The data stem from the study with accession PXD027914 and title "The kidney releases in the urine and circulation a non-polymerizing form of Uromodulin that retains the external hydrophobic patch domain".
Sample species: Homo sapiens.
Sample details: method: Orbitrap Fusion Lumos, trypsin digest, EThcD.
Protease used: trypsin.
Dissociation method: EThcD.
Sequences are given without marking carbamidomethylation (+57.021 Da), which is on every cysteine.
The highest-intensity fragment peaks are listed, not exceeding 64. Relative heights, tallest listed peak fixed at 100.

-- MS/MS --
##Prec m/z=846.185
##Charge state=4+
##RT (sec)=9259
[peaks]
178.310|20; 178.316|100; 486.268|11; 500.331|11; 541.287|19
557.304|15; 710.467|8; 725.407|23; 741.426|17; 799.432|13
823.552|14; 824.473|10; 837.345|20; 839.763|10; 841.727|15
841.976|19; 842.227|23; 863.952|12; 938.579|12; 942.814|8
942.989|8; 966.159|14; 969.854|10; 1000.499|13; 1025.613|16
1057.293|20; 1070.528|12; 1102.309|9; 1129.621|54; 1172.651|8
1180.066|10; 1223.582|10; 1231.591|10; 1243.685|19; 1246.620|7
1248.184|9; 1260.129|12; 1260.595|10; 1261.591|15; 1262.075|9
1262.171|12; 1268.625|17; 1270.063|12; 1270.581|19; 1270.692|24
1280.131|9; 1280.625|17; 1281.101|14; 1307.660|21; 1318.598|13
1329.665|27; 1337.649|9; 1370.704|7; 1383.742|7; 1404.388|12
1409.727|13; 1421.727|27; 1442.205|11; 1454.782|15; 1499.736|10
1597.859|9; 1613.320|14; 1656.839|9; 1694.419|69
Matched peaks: 486.268 [y4]; 500.331 [c4]; 541.287 [z5]; 557.304 [y5]; 710.467 [c6]; 725.407 [z7]; 741.426 [y7]; 799.432 [c14^2]; 823.552 [c7]; 824.473 [z8]; 863.952 [c15^2]; 938.579 [c8]; 942.989 [c17^2]; 1000.499 [c18^2]; 1025.613 [c9]; 1070.528 [z20^2]; 1172.651 [c10]; 1243.685 [c11]; 1280.131 [c23^2]; 1280.625 [c23^2 iso1]; 1329.665 [c24^2]; 1383.742 [z13]; 1421.727 [c26^2]; 1442.205 [z27^2]; 1597.859 [c14]; 1613.320 [y30^2]; 1656.839 [z16]
Leading candidate: RVINLPLDSM(+15.99)AAPWETGDTFPDVVAIAPDVR, probability 99%
PTMs: oxidation on M10 | Protein match: N-acetylmuramoyl-L-alanine amidase (PGLYRP2, Q96PD5) | Residues: 136-166 | Organism: Homo sapiens | Precursor neutral mass: 3380.711 Da | Order taken from the database: V2-N4, L5-P6, A12-W14, T16-G17, T19-V23, A25-I26, P28-R31